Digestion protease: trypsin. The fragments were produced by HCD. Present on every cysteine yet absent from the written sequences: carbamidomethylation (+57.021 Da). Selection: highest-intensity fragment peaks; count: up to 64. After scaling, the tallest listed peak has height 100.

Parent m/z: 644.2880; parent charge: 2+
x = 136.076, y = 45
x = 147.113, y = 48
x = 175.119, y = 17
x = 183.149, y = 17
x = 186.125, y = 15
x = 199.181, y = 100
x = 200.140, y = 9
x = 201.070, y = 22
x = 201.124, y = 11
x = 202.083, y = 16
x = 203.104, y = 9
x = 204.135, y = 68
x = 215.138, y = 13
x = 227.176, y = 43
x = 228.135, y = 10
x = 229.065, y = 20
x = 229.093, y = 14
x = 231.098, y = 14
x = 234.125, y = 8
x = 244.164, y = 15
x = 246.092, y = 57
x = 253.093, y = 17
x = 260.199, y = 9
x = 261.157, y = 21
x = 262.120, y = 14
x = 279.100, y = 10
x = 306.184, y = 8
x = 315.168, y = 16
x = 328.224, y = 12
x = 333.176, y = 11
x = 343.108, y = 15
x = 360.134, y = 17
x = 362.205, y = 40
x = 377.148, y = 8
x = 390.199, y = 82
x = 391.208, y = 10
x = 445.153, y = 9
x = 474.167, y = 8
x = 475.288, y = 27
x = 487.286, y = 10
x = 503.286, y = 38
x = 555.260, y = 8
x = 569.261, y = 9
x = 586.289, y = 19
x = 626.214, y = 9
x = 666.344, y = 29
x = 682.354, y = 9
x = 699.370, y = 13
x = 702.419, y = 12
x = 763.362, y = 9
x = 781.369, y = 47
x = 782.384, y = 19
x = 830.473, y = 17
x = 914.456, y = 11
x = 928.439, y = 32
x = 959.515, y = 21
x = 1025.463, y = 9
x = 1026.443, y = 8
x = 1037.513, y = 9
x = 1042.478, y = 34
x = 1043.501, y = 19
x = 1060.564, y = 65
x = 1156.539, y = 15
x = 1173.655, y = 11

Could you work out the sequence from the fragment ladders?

Precursor neutral mass is 1286.561 Da (m/z 644.2880, charge state 2+).

Take water plus a proton (19.018) as the start and read the y series from the C-terminus:
y1 147.113: +128.095 = K
y2 204.135: +57.022 = G
y3 333.176: +129.041 = E
y4 390.199: +57.023 = G
y5 503.286: +113.087 = L/I
y6 666.344: +163.058 = Y
y7 781.369: +115.025 = D
y8 928.439: +147.070 = F
y9 1042.478: +114.039 = N
y10 1156.539: +114.061 = N
MH+ minus the last y ion: 131.03 = M

b ions, from the N-terminus, starting at a proton (1.007):
b2 246.092: +245.085 = a gap that could be M + N
b3 360.134: +114.042 = N

MNNFDYIGEGK, calculated mass 1286.560 Da, is the peptide that was matched. The mass differences alone cannot distinguish L from I.

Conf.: firm, 99%
Annotated peaks: 136.076 = Imm-Y, 147.113 = y1, 186.125 = y2-H2O, 204.135 = y2, 229.065 = b2-NH3, 229.093 = int(NN), 234.125 = int(NF-CO), 246.092 = b2, 262.120 = int(NF), 279.100 = int(DY), 315.168 = y3-H2O, 333.176 = y3, 343.108 = b3-NH3, 360.134 = b3, 377.148 = int(NFD), 390.199 = y4, 503.286 = y5, 666.344 = y6, 763.362 = y7-H2O, 781.369 = y7, 928.439 = y8, 1025.463 = y9-NH3, 1042.478 = y9, 1156.539 = y10
Probable second peptide in the scan: ILTEQNIITNK, 2+, precursor 643.87. Ions: 227.176 = b2, 261.157 = y2, 328.224 = b3, 362.205 = y3, 475.288 = y4, 699.370 = b6, 702.419 = y6, 830.473 = y7, 959.515 = y8, 1060.564 = y9, 1173.655 = y10